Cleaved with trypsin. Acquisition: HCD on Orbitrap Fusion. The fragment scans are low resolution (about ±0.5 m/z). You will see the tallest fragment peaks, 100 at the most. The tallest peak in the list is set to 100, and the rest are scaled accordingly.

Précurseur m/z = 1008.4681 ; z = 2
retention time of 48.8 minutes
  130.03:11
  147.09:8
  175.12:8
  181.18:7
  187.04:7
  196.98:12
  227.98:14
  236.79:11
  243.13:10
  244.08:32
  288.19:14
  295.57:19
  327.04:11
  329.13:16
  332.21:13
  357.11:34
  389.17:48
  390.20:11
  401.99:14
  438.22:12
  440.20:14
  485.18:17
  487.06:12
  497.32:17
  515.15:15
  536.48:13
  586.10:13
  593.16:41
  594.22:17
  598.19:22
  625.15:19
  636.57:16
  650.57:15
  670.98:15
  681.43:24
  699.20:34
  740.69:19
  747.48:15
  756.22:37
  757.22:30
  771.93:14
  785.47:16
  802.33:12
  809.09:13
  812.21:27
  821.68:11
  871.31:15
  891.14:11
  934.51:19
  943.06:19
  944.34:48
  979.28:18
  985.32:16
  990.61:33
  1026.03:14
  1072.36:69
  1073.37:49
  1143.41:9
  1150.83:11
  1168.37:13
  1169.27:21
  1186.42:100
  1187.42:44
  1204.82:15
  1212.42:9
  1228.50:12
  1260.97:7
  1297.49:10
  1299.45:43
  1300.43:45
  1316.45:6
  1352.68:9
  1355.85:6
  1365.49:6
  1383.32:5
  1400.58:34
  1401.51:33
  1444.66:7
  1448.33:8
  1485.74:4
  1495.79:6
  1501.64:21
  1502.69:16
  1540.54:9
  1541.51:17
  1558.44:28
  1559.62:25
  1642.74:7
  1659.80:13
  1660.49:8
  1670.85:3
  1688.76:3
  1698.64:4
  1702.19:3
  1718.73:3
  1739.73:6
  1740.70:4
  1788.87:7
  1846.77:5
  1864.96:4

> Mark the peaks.
147.09  y1 +K
332.21  y3 +GQ
389.17  y4 +G
593.16  y6 +GF
756.22  y7 +Y
871.31  y8 +D
985.32  y9 +N
1072.36  y10 +S
1186.42  y11 +N
1299.45  y12 +I
1400.58  y13 +T
1501.64  y14 +T
1659.80  y16 +TG
1788.87  y17 +E
227.98  b3 +IGG
357.11  b4 +E
515.15  b6 +TG
944.34  b10
130.03  y1-NH3
1168.37  y11-H2O
1642.74  y16-NH3
440.20  b5-H2O
598.19  b7-H2O
699.20  b8-H2O
329.13  a4
487.06  a6
802.33  a9
390.20  y4 isotope
594.22  y6 isotope
1073.37  y10 isotope
1187.42  y11 isotope
1401.51  y13 isotope
1502.69  y14 isotope

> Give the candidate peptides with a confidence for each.
IGGETGTTINSNDYGFGGQK
Assignment confidence: very high

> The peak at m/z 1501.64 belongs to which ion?
The signal at m/z 1501.64 is annotated y14: the last 14 residues (TTINSNDYGFGGQK), charge 1+.

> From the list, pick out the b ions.
b3, b4, b6 and b10.